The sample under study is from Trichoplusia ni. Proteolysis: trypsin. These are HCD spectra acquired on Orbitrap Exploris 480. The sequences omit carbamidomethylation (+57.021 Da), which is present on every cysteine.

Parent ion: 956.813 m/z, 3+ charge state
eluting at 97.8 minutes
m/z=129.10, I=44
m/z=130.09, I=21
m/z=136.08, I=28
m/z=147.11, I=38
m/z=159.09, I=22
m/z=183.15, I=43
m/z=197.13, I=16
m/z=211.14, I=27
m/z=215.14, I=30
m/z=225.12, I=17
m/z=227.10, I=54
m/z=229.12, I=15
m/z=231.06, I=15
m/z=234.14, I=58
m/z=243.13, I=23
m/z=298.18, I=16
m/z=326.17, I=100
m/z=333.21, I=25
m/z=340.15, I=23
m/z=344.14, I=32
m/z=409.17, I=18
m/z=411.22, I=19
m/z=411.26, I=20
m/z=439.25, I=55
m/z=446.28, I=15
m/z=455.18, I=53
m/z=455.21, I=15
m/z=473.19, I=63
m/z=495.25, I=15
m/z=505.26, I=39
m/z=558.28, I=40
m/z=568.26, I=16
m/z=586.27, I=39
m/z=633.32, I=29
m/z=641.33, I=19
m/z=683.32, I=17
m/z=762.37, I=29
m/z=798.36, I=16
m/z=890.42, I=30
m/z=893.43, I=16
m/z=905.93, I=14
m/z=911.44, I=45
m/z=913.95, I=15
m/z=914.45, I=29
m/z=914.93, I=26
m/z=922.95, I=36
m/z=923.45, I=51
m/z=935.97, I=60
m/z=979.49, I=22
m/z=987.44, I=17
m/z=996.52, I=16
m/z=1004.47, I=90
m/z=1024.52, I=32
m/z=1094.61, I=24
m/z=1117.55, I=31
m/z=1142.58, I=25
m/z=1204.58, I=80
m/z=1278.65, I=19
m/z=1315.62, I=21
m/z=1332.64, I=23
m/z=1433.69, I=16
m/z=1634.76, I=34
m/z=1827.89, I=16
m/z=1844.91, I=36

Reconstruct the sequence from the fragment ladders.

The precursor's neutral mass is 2867.417 Da, given m/z 956.813 and charge 3+.

y series read C-terminus first; origin at water plus a proton (19.018):
y1 147.11: +128.09 = K
y2 234.14: +87.03 = S
y3 333.21: +99.07 = V
y5 505.26: +172.05 = a gap that could be D + G
y6 633.32: +128.06 = Q
y7 762.37: +129.05 = E
y8 890.42: +128.05 = Q
y9 1004.47: +114.05 = N
y10 1117.55: +113.08 = L/I
y11 1204.58: +87.03 = S
y12 1332.64: +128.06 = Q
y13 1433.69: +101.05 = T
y15 1634.76: +201.07 = a gap that could be N + S
y17 1844.91: +210.15 = a gap that could be L/I + P
End of the y ladder to MH+: 1023.51 = unidentified residues

b ions in order from the N-terminus, measured from a proton (1.007):
b2 243.13: +242.12 = a gap that could be E + L/I, or K + N
b4 473.19: +230.06 = possibly D + D
b5 586.27: +113.08 = L/I
b6 683.32: +97.05 = P
b8 911.44: +228.12 = a gap that could be D + L/I, or E + V
b9 1024.52: +113.08 = L/I

Combined: (242.12 Da)(230.06 Da)LP(228.12 Da)L(210.15 Da)(201.07 Da)TQSLNQEQ(172.05 Da)VSK. These steps give only the mass of each gap. L = Leu or Ile.

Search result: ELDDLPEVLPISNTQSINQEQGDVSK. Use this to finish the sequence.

242.12: EL, 242.127 by calculation
230.06: DD, 230.054 by calculation
228.12: EV, 228.111 by calculation
210.15: PI, 210.137 by calculation
201.07: SN, 201.075 by calculation
172.05: GD, 172.048 by calculation
Total: 2867.404 Da calculated, 2867.417 Da from the precursor.

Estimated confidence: 0.99
Fragment ions: 147.11 y1, 234.14 y2, 333.21 y3, 505.26 y5, 633.32 y6, 762.37 y7, 890.42 y8, 1004.47 y9, 1117.55 y10, 1204.58 y11, 1332.64 y12, 1433.69 y13, 1634.76 y15, 1844.91 y17, 922.95 y17++, 979.49 y18++, 243.13 b2, 473.19 b4, 586.27 b5, 683.32 b6, 911.44 b8, 1024.52 b9, 129.10 y1-H2O, 130.09 y1-NH3, 987.44 y9-NH3, 1315.62 y12-NH3, 1827.89 y17-NH3, 913.95 y17-H2O++, 225.12 b2-H2O, 340.15 b3-H2O, 455.18 b4-H2O, 568.26 b5-H2O, 893.43 b8-H2O, 215.14 a2, 558.28 a5, 996.52 a9, 183.15 int LP-CO, 211.14 int LP, 227.10 int PE, 229.12 int LD, 231.06 int DD, 298.18 int PIS, 326.17 int DLP, 344.14 int LDD, 411.26 int LPIS, 439.25 int LPEV, 455.21 int DLPE, 641.33 int PISNTQ, 914.45 y17-H2O++ 13C, 923.45 y17++ 13C